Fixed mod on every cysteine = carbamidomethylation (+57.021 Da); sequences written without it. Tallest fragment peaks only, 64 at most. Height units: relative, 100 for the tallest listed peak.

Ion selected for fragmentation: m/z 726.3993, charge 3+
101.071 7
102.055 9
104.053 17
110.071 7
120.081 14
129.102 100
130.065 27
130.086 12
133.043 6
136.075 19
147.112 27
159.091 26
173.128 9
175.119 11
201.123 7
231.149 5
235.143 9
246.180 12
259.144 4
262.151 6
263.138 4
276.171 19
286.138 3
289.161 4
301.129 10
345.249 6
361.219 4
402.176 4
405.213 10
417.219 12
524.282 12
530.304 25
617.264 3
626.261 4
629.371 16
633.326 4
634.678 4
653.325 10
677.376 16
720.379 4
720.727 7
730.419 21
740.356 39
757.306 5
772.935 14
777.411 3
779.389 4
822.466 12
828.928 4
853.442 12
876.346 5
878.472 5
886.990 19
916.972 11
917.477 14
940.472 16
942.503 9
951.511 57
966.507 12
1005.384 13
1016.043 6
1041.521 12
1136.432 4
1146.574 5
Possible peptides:
- FKEEVTKERDQLLSEVVK	90%
Mods: none | Elemental formula: C96H161N25O32 | Precursor error: +1.0 ppm | Protein match: Cilia- and flagella-associated protein 58 (CFAP58, Q5T655) | Location: 154-171 | Species: Homo sapiens | Measured neutral mass: 2176.176 Da | Order not shown by the fragments: T6-E15
Fragment ions: 147.11 = y1, 246.18 = y2, 345.25 = y3, 173.13 = y3++, 772.94 = y13++, 822.47 = y14++, 886.99 = y15++, 951.51 = y16++, 634.68 = y16+++, 677.38 = y17+++, 276.17 = b2, 405.21 = b3, 633.33 = b5, 916.97 = b15++, 966.51 = b16++, 1016.04 = b17++, 129.10 = y1-H2O, 130.09 = y1-NH3, 878.47 = y15-NH3++, 942.50 = y16-H2O++, 259.14 = b2-NH3, 720.73 = precursor-NH3+++, 101.07 = immonium Q, 102.06 = immonium E, 120.08 = immonium F, 917.48 = b15++ isotope

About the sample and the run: The sample was prepared from Homo sapiens. The sample: material: ejaculated spermatozoa. The protein sample was treated with trypsin for digestion. Fragmentation by HCD.